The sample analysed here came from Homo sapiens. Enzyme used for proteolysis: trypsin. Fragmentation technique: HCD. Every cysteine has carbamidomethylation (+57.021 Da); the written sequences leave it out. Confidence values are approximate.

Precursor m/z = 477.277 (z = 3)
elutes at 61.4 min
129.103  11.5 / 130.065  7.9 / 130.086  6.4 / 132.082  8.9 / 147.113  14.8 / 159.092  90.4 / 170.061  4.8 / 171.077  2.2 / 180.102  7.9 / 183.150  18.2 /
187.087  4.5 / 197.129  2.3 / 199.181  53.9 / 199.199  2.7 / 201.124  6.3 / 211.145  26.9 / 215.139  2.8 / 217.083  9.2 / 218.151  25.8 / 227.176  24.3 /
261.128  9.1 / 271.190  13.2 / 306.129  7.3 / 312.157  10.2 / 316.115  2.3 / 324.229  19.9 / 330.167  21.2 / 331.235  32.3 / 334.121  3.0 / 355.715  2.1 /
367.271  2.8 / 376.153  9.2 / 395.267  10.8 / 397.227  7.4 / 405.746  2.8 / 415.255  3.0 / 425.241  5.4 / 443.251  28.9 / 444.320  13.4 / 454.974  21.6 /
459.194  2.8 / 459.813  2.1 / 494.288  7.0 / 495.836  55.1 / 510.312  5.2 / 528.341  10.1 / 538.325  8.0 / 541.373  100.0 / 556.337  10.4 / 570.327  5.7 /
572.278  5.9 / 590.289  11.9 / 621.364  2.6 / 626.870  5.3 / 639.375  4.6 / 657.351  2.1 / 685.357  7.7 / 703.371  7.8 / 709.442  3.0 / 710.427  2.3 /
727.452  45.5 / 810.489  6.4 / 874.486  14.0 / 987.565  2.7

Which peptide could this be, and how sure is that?
ILTDIM(ox)WPIIAK
ID confidence: 99%

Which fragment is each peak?
541.373 y5, 159.092 immonium W, 199.181 a2, 727.452 y6, 331.235 y3, 443.251 b4, 211.145 int(PI), 218.151 y2, 227.176 b2, 330.167 int(LTD), 324.229 int(PII), 183.150 int(PI-CO), 147.113 y1, 874.486 y7, 444.320 y4, 271.190 y5(2+), 129.103 y1-H2O, 395.267 int(PIIA), 556.337 b5, 312.157 int(LTD-H2O), 528.341 a5, 217.083 int(TD), 376.153 int(DIM(ox)), 261.128 int(IM(ox)), 538.325 b5-H2O, 703.371 b6, 685.357 b6-H2O, 397.227 int(WPI), 306.129 int(M(ox)W-CO), 494.288 y8(2+), 810.489 y7-CH4SO, 130.086 y1-NH3, 201.124 y2-NH3, 425.241 b4-H2O, 510.312 int(WPII), 639.375 b6-CH4SO, 334.121 int(M(ox)W), 415.255 a4, 215.139 int(LT), 987.565 y8, 197.129 int(LT-H2O), 710.427 y6-NH3, 355.715 y6-NH3(2+)

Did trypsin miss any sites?
None were missed.

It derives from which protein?
Bifunctional coenzyme A synthase (COASY, Q13057), residues 439 to 450.

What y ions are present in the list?
y1, y2, y3, y4, y5, y6, y7 and y8.